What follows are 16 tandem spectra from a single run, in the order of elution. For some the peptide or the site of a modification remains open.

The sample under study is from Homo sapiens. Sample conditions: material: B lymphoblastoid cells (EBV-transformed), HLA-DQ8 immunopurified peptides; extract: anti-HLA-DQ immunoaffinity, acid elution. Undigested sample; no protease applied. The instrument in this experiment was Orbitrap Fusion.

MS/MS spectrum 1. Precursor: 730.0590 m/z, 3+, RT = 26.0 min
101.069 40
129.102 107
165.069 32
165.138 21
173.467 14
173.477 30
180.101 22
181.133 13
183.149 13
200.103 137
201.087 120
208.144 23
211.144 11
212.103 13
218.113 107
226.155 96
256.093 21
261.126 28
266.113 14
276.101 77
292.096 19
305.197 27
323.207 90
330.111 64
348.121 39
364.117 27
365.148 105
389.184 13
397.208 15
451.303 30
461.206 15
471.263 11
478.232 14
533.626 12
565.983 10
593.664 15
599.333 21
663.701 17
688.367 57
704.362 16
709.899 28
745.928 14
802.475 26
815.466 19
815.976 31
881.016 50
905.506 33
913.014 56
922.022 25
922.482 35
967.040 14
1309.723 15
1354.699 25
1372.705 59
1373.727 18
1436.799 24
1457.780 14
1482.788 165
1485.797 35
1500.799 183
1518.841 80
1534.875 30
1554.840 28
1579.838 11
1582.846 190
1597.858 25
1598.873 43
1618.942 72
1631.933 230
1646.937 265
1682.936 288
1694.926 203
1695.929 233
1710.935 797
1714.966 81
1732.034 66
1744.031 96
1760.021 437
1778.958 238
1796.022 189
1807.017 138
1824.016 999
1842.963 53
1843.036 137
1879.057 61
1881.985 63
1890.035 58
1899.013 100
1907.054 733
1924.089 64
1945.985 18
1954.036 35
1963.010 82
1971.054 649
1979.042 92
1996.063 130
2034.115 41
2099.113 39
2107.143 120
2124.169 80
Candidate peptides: unknown

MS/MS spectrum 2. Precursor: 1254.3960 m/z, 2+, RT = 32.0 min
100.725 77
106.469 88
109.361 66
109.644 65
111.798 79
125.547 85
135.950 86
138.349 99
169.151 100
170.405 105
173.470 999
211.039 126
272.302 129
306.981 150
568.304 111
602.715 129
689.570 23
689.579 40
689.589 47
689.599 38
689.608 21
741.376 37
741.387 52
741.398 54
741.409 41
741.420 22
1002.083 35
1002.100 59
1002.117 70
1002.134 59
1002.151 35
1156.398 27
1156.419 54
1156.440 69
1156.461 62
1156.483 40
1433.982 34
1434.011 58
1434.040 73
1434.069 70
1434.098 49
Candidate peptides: no peptide assigned

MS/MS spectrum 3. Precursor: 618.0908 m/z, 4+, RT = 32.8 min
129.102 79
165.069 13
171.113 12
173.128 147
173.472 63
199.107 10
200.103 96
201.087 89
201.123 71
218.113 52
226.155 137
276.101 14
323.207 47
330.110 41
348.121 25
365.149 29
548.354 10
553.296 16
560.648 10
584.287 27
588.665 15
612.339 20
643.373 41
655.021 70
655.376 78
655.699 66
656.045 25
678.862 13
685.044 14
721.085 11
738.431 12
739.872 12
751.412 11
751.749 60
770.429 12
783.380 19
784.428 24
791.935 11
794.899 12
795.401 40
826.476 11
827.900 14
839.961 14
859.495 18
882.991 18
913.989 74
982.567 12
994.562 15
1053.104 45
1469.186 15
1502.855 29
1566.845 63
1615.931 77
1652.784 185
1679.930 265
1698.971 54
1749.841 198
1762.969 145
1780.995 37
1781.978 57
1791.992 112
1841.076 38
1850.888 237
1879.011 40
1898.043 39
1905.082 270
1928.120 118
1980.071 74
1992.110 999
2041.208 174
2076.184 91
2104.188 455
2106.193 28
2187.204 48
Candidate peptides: no reliable match

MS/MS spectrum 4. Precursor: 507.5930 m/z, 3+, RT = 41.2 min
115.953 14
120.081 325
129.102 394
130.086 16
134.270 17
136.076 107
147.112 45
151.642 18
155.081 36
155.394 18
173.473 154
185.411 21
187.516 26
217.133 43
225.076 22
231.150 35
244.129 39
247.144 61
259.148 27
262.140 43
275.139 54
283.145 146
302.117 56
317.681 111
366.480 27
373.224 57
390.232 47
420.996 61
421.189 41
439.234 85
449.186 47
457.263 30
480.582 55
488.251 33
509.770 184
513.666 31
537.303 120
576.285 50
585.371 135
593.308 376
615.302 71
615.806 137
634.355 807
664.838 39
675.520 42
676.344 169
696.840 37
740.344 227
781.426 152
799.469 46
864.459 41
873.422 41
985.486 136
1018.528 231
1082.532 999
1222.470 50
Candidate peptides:
  KYFPGM[Oxidation]FPFKDK (confidence 99%)
Modified residues: oxidation on M6
Share of listed intensity explained: 73%
Backbone bonds with an ion: 11 of 11
Fragment annotation:
1082.532 y9
634.355 y5
129.102 y1-H2O
593.308 b5
120.081 imm F
740.344 b6
676.344 b6-CH4SO
781.426 y6
985.486 y8
537.303 y4
317.681 y5^2
136.076 imm Y
439.234 b3
615.302 y10^2
373.224 int. PFK
302.117 int. PGM[Oxidation]
275.139 b2-NH3
576.285 b5-NH3
390.232 y3
449.186 int. FPGM[Oxidation]
147.112 y1
262.140 y2
864.459 y7-CH4SO
244.129 y2-H2O
664.838 y11-CH4SO^2
696.840 y11^2
155.081 int. PG
488.251 int. PFKD
130.086 y1-NH3

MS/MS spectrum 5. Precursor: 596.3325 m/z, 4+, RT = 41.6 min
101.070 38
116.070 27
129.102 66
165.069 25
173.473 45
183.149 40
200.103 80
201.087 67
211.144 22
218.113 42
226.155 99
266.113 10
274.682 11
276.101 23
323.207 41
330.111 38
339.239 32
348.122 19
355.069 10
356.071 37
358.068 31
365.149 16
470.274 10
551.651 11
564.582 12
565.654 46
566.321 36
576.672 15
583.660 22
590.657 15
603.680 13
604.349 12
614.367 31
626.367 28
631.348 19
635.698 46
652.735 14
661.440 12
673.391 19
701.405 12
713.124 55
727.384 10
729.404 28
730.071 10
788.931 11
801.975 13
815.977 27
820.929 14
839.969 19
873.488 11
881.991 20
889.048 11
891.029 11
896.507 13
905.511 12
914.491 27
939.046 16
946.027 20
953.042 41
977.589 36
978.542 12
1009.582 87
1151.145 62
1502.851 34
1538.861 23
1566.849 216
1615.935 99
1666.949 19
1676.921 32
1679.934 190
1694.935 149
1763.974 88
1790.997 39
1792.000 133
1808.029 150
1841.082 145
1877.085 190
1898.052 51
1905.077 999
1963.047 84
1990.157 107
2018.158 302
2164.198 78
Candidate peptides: not identified

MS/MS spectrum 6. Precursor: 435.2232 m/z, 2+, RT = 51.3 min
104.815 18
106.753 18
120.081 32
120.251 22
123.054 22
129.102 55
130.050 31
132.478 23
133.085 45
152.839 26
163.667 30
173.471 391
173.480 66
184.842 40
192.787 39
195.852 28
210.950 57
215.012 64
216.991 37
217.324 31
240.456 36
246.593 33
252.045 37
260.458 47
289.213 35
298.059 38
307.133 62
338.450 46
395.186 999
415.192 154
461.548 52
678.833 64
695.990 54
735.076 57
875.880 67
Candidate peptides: none found

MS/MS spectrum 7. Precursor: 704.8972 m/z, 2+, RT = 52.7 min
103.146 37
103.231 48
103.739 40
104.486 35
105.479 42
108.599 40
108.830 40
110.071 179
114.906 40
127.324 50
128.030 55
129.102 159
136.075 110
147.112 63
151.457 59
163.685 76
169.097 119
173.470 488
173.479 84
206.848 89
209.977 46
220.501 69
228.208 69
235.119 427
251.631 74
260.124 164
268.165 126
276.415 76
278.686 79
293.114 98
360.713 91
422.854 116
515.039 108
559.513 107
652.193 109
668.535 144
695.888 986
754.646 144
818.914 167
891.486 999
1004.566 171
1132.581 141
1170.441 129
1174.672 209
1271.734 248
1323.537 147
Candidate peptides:
  HPAVLPIYEELK (confidence 90%)
Modified residues: none
Share of listed intensity explained: 55%
Backbone bonds with an ion: 5 of 11
Fragment annotation:
891.486 y7
695.888 p-H2O^2
235.119 b2
1271.734 y11
1174.672 y10
110.071 imm H
1004.566 y8
129.102 y1-H2O
268.165 int. PAV
169.097 int. PA
136.075 imm Y
293.114 int. YE
147.112 y1

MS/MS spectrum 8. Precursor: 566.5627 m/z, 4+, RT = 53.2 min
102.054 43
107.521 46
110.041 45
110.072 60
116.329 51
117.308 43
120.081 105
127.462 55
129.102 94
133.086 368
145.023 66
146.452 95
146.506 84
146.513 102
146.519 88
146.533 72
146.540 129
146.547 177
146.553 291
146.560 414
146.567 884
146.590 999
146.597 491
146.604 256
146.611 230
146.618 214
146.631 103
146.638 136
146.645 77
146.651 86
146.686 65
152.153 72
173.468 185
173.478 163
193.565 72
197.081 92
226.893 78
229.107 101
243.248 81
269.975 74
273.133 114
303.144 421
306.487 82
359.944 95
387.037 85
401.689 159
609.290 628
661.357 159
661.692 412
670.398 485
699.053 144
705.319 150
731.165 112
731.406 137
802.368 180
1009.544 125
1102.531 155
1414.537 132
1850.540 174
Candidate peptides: none found

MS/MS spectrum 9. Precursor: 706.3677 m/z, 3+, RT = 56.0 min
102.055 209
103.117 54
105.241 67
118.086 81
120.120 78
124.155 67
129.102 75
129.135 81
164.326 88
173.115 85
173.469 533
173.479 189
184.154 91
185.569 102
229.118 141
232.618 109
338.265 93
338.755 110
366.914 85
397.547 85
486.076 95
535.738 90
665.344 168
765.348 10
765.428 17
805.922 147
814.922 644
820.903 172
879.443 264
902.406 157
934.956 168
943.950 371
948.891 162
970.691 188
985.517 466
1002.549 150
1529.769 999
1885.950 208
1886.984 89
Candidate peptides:
  KPTLTEESVKESAEVEEIV (confidence 90%)
Modified residues: none
Share of listed intensity explained: 52%
Backbone bonds with an ion: 7 of 18
Fragment annotation:
1529.769 b14
814.922 b15^2
985.517 b9
943.950 b17^2
879.443 b16^2
102.055 imm E
934.956 b17-H2O^2
665.344 b12^2
805.922 b15-H2O^2
229.118 int. EV
118.086 y1

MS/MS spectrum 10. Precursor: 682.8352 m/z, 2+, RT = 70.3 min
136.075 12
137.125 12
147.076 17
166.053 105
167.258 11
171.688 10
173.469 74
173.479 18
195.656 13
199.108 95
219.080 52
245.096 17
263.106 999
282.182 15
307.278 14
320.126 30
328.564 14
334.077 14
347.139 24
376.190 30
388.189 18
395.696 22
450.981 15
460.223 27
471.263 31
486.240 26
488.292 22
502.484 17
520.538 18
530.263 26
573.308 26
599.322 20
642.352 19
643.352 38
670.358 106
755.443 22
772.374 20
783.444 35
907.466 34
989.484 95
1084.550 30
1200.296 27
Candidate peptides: no confident match

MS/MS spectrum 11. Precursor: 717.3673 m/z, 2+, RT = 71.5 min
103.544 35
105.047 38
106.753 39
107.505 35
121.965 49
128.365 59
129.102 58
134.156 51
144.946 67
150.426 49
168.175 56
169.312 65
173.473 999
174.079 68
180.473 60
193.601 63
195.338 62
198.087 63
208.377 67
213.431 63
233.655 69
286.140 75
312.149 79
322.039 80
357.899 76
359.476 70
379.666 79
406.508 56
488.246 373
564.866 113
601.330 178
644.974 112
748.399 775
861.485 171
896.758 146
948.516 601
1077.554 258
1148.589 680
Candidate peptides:
  EGVAESLFLPRTD (confidence 99%)
Modified residues: none
Share of listed intensity explained: 52%
Backbone bonds with an ion: 7 of 12
Fragment annotation:
748.399 y6
1148.589 y10
948.516 y8
488.246 y4
1077.554 y9
601.330 y5
861.485 y7
286.140 b3

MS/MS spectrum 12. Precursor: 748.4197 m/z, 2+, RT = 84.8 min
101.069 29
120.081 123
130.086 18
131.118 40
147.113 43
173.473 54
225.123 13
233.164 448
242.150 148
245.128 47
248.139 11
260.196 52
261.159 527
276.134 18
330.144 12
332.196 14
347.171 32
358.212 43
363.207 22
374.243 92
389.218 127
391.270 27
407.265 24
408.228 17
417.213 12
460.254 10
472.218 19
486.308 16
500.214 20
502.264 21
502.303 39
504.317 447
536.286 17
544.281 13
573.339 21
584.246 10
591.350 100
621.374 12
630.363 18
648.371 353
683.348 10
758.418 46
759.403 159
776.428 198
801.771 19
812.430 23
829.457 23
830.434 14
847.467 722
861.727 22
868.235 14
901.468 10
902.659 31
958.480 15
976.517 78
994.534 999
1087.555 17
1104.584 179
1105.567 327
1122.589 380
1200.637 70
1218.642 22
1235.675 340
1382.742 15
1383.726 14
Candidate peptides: not identified

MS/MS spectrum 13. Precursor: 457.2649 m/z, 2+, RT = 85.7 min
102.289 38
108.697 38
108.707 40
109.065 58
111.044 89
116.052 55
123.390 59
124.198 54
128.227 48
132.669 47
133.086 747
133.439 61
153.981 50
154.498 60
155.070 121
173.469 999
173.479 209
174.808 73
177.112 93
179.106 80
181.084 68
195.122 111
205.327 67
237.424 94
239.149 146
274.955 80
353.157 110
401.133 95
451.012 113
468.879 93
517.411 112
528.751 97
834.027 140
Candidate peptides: no confident match

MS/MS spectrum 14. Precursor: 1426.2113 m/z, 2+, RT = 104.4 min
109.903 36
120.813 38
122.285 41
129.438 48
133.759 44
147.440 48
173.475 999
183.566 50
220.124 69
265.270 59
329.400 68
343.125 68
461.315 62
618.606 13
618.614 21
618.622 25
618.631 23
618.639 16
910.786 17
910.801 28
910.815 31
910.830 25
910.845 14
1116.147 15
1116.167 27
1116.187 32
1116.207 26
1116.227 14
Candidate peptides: unassigned

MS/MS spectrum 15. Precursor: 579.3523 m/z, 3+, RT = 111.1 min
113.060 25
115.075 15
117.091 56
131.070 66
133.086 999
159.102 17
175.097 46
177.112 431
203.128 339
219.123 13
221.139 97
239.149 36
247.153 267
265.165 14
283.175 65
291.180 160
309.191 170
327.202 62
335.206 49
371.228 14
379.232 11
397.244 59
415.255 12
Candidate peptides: none found

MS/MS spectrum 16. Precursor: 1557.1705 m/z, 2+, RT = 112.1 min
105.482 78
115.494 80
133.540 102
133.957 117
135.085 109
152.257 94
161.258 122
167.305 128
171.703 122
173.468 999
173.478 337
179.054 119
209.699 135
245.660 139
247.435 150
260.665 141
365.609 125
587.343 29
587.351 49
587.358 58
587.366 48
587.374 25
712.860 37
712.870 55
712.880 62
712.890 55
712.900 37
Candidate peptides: unassigned